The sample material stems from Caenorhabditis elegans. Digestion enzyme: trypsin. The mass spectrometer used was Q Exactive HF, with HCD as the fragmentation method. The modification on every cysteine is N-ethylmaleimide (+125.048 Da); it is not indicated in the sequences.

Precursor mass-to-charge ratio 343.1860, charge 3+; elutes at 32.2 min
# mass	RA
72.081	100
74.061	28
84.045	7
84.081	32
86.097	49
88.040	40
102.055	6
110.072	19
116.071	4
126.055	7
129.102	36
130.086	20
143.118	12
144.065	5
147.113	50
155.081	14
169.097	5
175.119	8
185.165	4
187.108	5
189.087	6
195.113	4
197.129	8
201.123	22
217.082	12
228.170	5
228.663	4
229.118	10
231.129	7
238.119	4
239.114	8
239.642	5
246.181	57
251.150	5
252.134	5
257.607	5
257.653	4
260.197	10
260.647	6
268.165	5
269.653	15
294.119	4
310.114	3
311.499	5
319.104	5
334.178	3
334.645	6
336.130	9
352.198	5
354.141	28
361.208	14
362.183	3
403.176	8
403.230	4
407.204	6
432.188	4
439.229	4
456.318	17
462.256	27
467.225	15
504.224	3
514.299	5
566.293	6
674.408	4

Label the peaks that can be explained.
72.081,immonium V
246.181,y2
147.113,y1
86.097,immonium L/I
88.040,a1
129.102,y1-H2O
84.081,immonium K-NH3
354.141,b3
74.061,y1++
462.256,y4
201.123,internal VT
130.086,y1-NH3
110.072,immonium H
467.225,b4
361.208,y3
217.082,b2
336.130,b3-H2O
239.114,internal TH
189.087,a2
566.293,b5
228.170,y2-H2O
251.150,internal HL
352.198,internal THL
439.229,a4
674.408,y6

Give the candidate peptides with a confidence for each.
DTHLVTDVK [secure, 99%]

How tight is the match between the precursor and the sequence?
The calculated m/z comes out at 343.1855, for an error of +1.6 ppm.